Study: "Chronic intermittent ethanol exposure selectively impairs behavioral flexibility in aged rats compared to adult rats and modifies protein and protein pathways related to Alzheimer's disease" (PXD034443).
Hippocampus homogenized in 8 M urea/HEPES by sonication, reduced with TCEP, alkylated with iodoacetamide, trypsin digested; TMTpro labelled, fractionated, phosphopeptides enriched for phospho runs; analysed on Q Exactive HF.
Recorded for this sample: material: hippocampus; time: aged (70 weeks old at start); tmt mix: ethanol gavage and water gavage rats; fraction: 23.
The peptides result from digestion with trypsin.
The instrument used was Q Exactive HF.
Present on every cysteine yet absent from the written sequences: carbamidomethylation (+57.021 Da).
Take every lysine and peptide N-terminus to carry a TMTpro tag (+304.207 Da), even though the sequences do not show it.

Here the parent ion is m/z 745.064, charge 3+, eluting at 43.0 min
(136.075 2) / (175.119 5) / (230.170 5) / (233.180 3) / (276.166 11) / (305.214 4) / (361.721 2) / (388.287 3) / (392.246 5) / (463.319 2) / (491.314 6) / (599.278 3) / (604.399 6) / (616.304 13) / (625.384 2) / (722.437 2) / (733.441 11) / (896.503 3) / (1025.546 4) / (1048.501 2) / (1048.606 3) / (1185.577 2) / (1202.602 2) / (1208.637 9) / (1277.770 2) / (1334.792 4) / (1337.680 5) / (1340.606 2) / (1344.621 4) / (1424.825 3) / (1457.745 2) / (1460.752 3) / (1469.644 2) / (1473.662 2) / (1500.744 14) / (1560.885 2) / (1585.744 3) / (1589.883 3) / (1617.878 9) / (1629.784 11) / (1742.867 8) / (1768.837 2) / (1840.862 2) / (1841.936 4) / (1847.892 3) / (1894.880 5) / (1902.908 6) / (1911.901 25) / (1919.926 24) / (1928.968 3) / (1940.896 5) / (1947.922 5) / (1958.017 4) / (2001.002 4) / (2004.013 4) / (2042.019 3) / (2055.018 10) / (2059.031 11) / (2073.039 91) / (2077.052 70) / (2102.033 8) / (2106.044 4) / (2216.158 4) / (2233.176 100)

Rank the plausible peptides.
SVIEYECKPNETR (confidence 99%)

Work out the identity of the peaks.
136.075 (Y immonium), 175.119 (y_1+), 276.166 (y_2+), 305.214 (cleaved tag), 392.246 (b_1+), 463.319 (a_2+), 491.314 (b_2+), 599.278 (y_5-NH3+), 604.399 (b_3+), 616.304 (y_5+), 733.441 (b_4+), 896.503 (b_5+), 1025.546 (b_6+), 1048.606 (y_6+), 1185.577 (b_7+), 1208.637 (y_7+), 1337.680 (y_8+), 1500.744 (y_9+), 1589.883 (a_8+), 1617.878 (b_8+), 1629.784 (y_10+), 1742.867 (y_11+), 1841.936 (y_12+), 1958.017 (b_11+), 2233.176 (precursor+)

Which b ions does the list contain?
b1, b2, b3, b4, b5, b6, b7, b8 and b11.

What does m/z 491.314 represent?
Ion: b_2+. m/z: 491.314. Corresponds to the first 2 residues (SV), charge 1+.

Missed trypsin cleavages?
No missed cleavages.

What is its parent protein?
CB1 cannabinoid receptor-interacting protein 1 (Cnrip1, Q5M7A7), residues 141 to 153 (shared; other genes: 1).